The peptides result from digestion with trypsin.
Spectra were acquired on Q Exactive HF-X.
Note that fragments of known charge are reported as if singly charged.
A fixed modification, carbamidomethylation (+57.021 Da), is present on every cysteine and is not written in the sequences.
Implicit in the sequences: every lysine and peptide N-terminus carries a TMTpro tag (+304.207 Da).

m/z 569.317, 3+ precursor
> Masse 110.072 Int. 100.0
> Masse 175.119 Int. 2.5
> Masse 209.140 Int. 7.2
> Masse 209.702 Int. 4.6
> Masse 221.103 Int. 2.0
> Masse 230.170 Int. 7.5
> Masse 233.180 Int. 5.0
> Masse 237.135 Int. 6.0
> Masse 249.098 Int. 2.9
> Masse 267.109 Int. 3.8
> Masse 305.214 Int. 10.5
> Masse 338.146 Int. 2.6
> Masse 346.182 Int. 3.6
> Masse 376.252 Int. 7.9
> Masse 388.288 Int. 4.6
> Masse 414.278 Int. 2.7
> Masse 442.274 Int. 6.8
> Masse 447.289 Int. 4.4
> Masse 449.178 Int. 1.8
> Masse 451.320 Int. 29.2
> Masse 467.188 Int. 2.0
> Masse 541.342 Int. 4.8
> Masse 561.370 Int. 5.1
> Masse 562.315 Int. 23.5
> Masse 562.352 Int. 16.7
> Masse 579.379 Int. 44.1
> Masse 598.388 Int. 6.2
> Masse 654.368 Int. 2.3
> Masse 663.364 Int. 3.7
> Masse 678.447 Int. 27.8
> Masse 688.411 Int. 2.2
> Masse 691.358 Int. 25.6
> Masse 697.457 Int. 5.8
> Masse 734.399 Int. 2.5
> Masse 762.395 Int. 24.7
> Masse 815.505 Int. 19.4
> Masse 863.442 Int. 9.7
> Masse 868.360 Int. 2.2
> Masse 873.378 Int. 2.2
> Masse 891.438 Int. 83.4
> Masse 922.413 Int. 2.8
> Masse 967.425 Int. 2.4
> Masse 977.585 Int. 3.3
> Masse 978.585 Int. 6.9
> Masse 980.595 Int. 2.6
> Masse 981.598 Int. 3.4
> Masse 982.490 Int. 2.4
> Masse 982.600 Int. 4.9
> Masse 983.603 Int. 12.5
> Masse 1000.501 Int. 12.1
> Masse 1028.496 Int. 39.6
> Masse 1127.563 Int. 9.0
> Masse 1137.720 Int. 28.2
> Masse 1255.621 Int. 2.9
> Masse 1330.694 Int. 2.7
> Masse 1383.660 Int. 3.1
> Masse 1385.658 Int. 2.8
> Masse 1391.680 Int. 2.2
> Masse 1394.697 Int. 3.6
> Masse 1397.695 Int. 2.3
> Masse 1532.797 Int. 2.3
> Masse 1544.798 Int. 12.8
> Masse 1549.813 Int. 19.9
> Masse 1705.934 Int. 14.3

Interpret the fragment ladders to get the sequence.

With a charge of 3+, the precursor at m/z 569.317 amounts to 1704.929 Da as a neutral molecule.

We read the y series from the C-terminus, starting from water plus a proton (19.018):
y1 451.320: +432.302 = K(+304.21)
y2 579.379: +128.059 = Q
y3 678.447: +99.068 = V
y4 815.505: +137.058 = H
y(n) 1330.694: +515.189 = an unassigned stretch
Delta mass, final y ion to intact peptide (MH+): 375.24 = A with the terminal +304.21

b ladder, read from the N-terminal end, beginning with a proton (1.007):
b1 376.252: +375.245 = A with the terminal +304.21
b2 447.289: +71.037 = A
b3 562.315: +115.026 = D
b4 691.358: +129.043 = E
b5 762.395: +71.037 = A
b6 891.438: +129.043 = E
b7 1028.496: +137.058 = H
b8 1127.563: +99.067 = V
b9 1255.621: +128.058 = Q
Spacing between the final b ion and MH+ minus water: 432.30 = K(+304.21)

We match the spectrum to AADEAEHVQK, calculated mass 1704.929 Da.

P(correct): 99%
Assigned peaks:
immonium H	110.07
internal HV-28	209.14
internal HV	237.14
internal EH-18	249.10
internal EH	267.11
whole tag	305.21
internal AEH	338.15
b1	376.25
b2	447.29
y1	451.32
internal EAEH	467.19
y2-18	561.37
b3	562.32
y2-17	562.35
y2	579.38
a4	663.36
y3	678.45
b4	691.36
a5	734.40
b5	762.40
y4	815.51
a6	863.44
b6	891.44
a7	1000.50
b7	1028.50
b8	1127.56
b9	1255.62
y9	1330.69
p	1705.93